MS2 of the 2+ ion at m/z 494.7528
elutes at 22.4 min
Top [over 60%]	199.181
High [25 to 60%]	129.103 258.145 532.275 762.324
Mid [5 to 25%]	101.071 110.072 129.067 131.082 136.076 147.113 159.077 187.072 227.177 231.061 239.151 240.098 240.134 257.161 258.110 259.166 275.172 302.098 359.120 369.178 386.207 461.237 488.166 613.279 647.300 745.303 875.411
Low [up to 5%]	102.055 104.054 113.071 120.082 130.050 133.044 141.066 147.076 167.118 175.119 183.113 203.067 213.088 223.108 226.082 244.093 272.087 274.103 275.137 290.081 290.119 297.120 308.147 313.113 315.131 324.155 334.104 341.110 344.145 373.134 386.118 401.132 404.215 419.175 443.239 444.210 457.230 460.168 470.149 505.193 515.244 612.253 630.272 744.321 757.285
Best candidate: LIDDAGEQK (near certain)
PTMs: none
Molecular formula: C41H69N11O17
Calculated monoisotopic mass: 987.4873 Da
Backbone bonds with an ion: 8 of 8
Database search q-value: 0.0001
Stretches of unproven order: none
Ions assigned: Q immonium (101.071), E immonium (102.055), AG internal (129.067), y1-H2O (129.103), y1 (147.113), DA-CO internal (159.077), DA internal (187.072), a2 (199.181), DD-CO internal (203.067), b2 (227.177), DD internal (231.061), EQ-H2O internal (240.098), DAG internal (244.093), y2-H2O (257.161), EQ internal (258.110), y2-NH3 (258.145), y2 (275.172), GEQ-H2O internal (297.120), DDA internal (302.098), GEQ internal (315.131), y6^2 (324.155), IDD internal (344.145), DDAG internal (359.120), DAGE internal (373.134), y3-H2O (386.207), y3 (404.215), y4-NH3 (444.210), b4 (457.230), y4 (461.237), y5-NH3 (515.244), y5 (532.275), y6-NH3 (630.272), y6 (647.300), y7-H2O (744.321), y7-NH3 (745.303), y7 (762.324), y8 (875.411)

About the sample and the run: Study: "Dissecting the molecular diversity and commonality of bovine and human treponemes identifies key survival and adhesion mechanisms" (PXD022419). Recorded for this sample: organism: Treponema sp. T19; material: cell pellet. Cleavage enzyme: trypsin. The measurements were made on Q Exactive.